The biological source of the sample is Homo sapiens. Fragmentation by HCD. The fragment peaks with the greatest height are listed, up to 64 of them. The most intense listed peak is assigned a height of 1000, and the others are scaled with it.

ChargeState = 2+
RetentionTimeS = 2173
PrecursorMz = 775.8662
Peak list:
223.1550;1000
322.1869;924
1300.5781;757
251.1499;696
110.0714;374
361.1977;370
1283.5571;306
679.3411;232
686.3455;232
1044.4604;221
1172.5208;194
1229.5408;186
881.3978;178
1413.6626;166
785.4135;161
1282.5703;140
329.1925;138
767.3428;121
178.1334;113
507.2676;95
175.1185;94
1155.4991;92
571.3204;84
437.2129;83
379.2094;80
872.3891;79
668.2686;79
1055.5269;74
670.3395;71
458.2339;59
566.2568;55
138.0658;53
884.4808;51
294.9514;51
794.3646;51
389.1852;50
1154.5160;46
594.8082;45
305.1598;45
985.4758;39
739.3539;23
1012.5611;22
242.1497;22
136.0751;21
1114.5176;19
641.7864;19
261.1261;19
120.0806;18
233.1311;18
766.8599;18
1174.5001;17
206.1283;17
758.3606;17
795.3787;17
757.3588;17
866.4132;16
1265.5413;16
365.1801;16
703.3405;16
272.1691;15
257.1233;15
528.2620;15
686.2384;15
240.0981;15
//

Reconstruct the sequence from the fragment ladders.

From precursor m/z 775.8662 and charge 2+, the neutral mass comes to 1549.718 Da.

From the C-terminus, the y series, with water plus one proton (19.018) as its origin:
y1 175.1185: +156.1007 = R
y2 322.1869: +147.0684 = F
y3 437.2129: +115.0260 = D
y4 566.2568: +129.0439 = E
y5 679.3411: +113.0843 = L/I
y6 794.3646: +115.0235 = D
y7 881.3978: +87.0332 = S
y8 1044.4604: +163.0626 = Y
y9 1172.5208: +128.0604 = Q
y10 1300.5781: +128.0573 = Q
y11 1413.6626: +113.0845 = L/I
Gap between the last y ion and the whole peptide (MH+): 137.06 = H

Stepping through the b ions from the N-terminus, beginning from a proton (1.007):
b2 251.1499: +250.1426 = a mass that would fit H + L/I
b3 379.2094: +128.0595 = Q
b4 507.2676: +128.0582 = Q
b6 757.3588: +250.0912 = a mass that would fit S + Y
b7 872.3891: +115.0303 = D
b8 985.4758: +113.0867 = L/I
b9 1114.5176: +129.0418 = E
b10 1229.5408: +115.0232 = D
Remaining mass between the last b ion and MH+ - H2O: 303.17 = a mass that would fit F + R

The match is the peptide HIQQYSDIEDFR. Its calculated mass is 1549.716 Da. The steps do not tell L from I, so the letters chosen there are not shown by the ladders.

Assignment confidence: 99%
Peak annotations: 175.1185 y1, 322.1869 y2, 437.2129 y3, 566.2568 y4, 679.3411 y5, 794.3646 y6, 881.3978 y7, 1044.4604 y8, 1172.5208 y9, 1300.5781 y10, 1413.6626 y11, 251.1499 b2, 379.2094 b3, 507.2676 b4, 757.3588 b6, 872.3891 b7, 985.4758 b8, 1114.5176 b9, 1229.5408 b10, 305.1598 y2-NH3, 1154.5160 y9-H2O, 1155.4991 y9-NH3, 1282.5703 y10-H2O, 1283.5571 y10-NH3, 641.7864 y10-H2O²⁺, 361.1977 b3-H2O, 739.3539 b6-H2O, 223.1550 a2, 766.8599 precursor-H2O²⁺, 242.1497 internal-IQ, 257.1233 internal-QQ, 110.0714 imm(H), 120.0806 imm(F), 136.0751 imm(Y)